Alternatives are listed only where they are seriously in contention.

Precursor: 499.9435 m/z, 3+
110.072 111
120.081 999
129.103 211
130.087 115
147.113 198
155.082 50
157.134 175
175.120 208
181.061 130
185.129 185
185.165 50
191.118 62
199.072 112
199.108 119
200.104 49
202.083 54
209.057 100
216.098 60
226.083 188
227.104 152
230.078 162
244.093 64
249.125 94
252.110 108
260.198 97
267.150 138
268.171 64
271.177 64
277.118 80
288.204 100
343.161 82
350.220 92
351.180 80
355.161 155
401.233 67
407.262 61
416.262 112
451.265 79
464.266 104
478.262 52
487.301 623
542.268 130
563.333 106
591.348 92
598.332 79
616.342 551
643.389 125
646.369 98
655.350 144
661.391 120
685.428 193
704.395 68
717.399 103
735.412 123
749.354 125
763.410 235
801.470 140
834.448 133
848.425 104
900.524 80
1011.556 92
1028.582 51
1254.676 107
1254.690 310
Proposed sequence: LVHNVTAFEAQIR
Certainty: high, 99%
Molecular formula: C67H108N20O19
Calculated monoisotopic mass: 1496.8100 Da
Mass error: -0.9 ppm
Share of listed intensity explained: 47%
Bond coverage: 10 of 12
Protein: Elongation factor 1-alpha (SMACR_03426, A0A8S8ZCE2)
Observed mass: 1496.809 Da
Residues the ladder does not order: L1-H3
Fragment annotation: 175.120: y1, 288.204: y2, 416.262: y3, 487.301: y4, 616.342: y5, 763.410: y6, 834.448: y7, 350.220: b3, 464.266: b4, 563.333: b5, 735.412: b7, 271.177: y2-NH3, 598.332: y5-H2O, 646.369: b6-H2O, 717.399: b7-H2O, 185.165: a2, 200.104: int AQ, 249.125: int FE-CO, 252.110: int HN, 277.118: int FE, 351.180: int VHN, 110.072: immonium H, 120.081: immonium F

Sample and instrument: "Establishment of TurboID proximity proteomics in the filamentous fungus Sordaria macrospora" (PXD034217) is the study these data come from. Organism of origin: Sordaria macrospora. Conditions of this sample: material: mycelium; medium: Sordaria Westergaard's medium with 50 nM biotin and 40 mg/L arginine; time: 4 days growth; treatment: biotin boost 10 µM, 30 min; extract: biotin affinity purification (Strep-Tactin). The peptides result from digestion with trypsin. What were the spectra measured on? Q Exactive HF. Charge deconvolution was applied to those fragments whose charge was readable.